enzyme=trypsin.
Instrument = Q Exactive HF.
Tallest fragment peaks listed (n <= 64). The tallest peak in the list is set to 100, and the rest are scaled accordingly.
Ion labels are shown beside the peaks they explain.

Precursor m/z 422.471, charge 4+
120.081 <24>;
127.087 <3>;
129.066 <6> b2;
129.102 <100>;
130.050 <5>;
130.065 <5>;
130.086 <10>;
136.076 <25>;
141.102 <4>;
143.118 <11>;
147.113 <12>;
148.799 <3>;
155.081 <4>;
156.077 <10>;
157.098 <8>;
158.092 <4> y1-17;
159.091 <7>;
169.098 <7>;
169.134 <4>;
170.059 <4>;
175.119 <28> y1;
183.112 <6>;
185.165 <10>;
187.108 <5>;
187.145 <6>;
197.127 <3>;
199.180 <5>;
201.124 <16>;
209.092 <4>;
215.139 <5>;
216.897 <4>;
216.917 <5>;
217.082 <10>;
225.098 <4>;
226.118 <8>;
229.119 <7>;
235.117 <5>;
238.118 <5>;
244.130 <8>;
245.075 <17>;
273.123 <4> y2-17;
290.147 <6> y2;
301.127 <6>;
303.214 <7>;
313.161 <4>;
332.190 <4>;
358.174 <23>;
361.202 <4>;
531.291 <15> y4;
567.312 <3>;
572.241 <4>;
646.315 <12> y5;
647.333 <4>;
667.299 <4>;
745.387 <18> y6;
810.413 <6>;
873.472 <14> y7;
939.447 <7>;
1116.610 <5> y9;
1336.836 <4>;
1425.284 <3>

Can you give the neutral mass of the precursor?
Using (m/z − 1.00728) × 4, the mass is 1685.855 Da.

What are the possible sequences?
AGVDEVDKKVDQLDR (secure)